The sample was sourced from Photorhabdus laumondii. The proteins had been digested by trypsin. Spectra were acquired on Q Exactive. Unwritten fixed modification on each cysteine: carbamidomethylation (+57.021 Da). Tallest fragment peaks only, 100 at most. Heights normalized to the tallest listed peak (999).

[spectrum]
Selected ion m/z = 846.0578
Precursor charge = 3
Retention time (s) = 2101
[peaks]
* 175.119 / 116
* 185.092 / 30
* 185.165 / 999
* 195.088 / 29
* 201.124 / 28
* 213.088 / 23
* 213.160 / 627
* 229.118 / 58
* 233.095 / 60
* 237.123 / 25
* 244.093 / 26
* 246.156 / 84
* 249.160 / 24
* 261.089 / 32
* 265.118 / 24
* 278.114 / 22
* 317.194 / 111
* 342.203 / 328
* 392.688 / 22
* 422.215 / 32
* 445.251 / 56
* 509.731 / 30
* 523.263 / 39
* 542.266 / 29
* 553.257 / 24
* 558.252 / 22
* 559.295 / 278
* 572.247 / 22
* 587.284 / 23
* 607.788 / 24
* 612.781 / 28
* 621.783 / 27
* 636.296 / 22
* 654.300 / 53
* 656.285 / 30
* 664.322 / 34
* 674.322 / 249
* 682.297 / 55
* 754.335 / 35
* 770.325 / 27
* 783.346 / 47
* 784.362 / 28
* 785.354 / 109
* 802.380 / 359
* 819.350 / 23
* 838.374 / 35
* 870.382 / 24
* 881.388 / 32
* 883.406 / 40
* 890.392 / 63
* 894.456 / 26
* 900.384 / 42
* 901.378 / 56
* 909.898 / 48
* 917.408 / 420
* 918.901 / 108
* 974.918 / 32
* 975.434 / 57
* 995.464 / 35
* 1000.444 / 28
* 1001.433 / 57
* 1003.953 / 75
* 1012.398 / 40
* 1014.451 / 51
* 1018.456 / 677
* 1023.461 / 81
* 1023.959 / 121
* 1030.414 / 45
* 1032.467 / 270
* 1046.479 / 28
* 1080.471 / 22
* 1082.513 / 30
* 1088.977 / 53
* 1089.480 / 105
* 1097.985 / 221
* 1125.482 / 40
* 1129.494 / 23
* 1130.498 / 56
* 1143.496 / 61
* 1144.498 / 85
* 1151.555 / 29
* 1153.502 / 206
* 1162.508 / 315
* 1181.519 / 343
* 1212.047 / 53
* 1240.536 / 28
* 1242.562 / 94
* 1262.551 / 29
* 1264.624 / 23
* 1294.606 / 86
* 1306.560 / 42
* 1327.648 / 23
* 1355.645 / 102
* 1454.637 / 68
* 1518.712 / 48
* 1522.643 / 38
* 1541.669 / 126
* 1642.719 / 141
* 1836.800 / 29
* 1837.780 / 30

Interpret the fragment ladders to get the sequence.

The 3+ precursor ion, m/z 846.0578, has neutral mass 2535.152 Da.

y series, read from the C-terminus, starting from water plus a proton (19.018):
y1 175.119: +156.101 = R
y2 246.156: +71.037 = A
y3 317.194: +71.038 = A
y4 445.251: +128.057 = Q
y5 559.295: +114.044 = N
y6 674.322: +115.027 = D
y7 802.380: +128.058 = Q
y8 917.408: +115.028 = D
y9 1018.456: +101.048 = T
y10 1181.519: +163.063 = Y
y11 1294.606: +113.087 = L/I
y12 1454.637: +160.031 = C(+57.02)
y13 1541.669: +87.032 = S
y14 1642.719: +101.050 = T
y16 1836.800: +194.081 = perhaps G + H (order unknown)
From: last y ion; to: whole peptide (MH+); difference: 699.36 = a stretch that the mass alone does not identify

From a start of one proton (1.007), the b ions read from the N-terminal end:
b2 213.160: +212.153 = perhaps L/I + V (order unknown)
b3 342.203: +129.043 = E
b 587.284: +245.081 = perhaps M + N (order unknown)
b 894.456: +307.172 = a stretch that the mass alone does not identify
b 1242.562: +348.106 = a stretch that the mass alone does not identify
b 1355.645: +113.083 = L/I
b 1518.712: +163.067 = Y

Joining the ladders at b 587.284 and y 1836.800: 113.08 = L/I

From these steps alone: [212.153]E[245.081]L[194.081]TSCLYTDQDNQAAR. Any L could be I.

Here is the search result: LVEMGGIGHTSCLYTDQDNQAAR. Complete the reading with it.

- LV: calculated 212.152, observed 212.153
- MGG: calculated 245.083, observed 245.081
- GH: calculated 194.080, observed 194.081
The whole peptide comes to 2535.148 Da, against 2535.152 measured.

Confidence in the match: confident
Fragment ions:
* 175.119 = y(1)
* 246.156 = y(2)
* 317.194 = y(3)
* 445.251 = y(4)
* 559.295 = y(5)
* 674.322 = y(6)
* 802.380 = y(7)
* 917.408 = y(8)
* 1018.456 = y(9)
* 509.731 = y(9)²⁺
* 1181.519 = y(10)
* 1294.606 = y(11)
* 1454.637 = y(12)
* 1541.669 = y(13)
* 1642.719 = y(14)
* 890.392 = y(15)²⁺
* 1836.800 = y(16)
* 918.901 = y(16)²⁺
* 975.434 = y(17)²⁺
* 1003.953 = y(18)²⁺
* 1032.467 = y(19)²⁺
* 1097.985 = y(20)²⁺
* 1162.508 = y(21)²⁺
* 1212.047 = y(22)²⁺
* 213.160 = b(2)
* 342.203 = b(3)
* 587.284 = b(6)
* 894.456 = b(9)
* 1242.562 = b(12)
* 621.783 = b(12)²⁺
* 1355.645 = b(13)
* 1518.712 = b(14)
* 542.266 = y(5)-NH3
* 785.354 = y(7)-NH3
* 392.688 = y(7)-H2O²⁺
* 900.384 = y(8)-NH3
* 1000.444 = y(9)-H2O
* 1001.433 = y(9)-NH3
* 881.388 = y(15)-H2O²⁺
* 909.898 = y(16)-H2O²⁺
* 1023.461 = y(19)-H2O²⁺
* 1023.959 = y(19)-NH3²⁺
* 1088.977 = y(20)-H2O²⁺
* 1089.480 = y(20)-NH3²⁺
* 1153.502 = y(21)-H2O²⁺
* 612.781 = b(12)-H2O²⁺
* 185.165 = a(2)
* 1327.648 = a(13)
* 195.088 = internal-GH
* 201.124 = internal-VE-CO
* 229.118 = internal-VE
* 233.095 = internal-EM-CO
* 237.123 = internal-YT-CO
* 244.093 = internal-DQ
* 261.089 = internal-EM
* 265.118 = internal-YT
* 1837.780 = y(16) iso1